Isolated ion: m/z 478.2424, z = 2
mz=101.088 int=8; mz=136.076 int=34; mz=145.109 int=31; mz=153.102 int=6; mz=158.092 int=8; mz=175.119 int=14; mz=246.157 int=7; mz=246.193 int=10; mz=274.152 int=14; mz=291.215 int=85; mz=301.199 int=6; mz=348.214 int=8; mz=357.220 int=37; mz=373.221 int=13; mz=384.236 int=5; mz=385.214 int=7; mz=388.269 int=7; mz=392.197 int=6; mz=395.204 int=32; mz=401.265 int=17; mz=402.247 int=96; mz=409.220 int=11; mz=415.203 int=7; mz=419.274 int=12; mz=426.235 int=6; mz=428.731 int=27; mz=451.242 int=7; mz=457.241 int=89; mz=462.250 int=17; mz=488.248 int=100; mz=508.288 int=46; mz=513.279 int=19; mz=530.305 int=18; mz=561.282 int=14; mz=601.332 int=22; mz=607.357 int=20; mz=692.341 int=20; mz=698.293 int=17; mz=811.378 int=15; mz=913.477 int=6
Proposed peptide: (itraq4)-LGMDGYR (prob. 90%)
Elemental formula: C38[13C]3H66N11[15N]O12S | Theoretical neutral mass: 954.4715 Da | Precursor error: -1.3 ppm | Bond coverage: 3 of 6 | Organism: Homo sapiens | Order taken from the database: G2-D4, G5-Y6
Peaks accounted for:
136.076  Imm-Y
395.204  y_3
145.109  intact tag
698.293  y_6
175.119  y_1
561.282  b_4
158.092  y_1-NH3

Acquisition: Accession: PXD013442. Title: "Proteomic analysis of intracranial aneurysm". The origin of the sample is Homo sapiens. Recorded for this sample: material: brain vessel tissue; groups in itraq mix: control and three intracranial aneurysm subgroups (pooled). The peptides come from proteins digested with trypsin. Fragmentation was carried out by HCD, with LTQ Orbitrap as the instrument.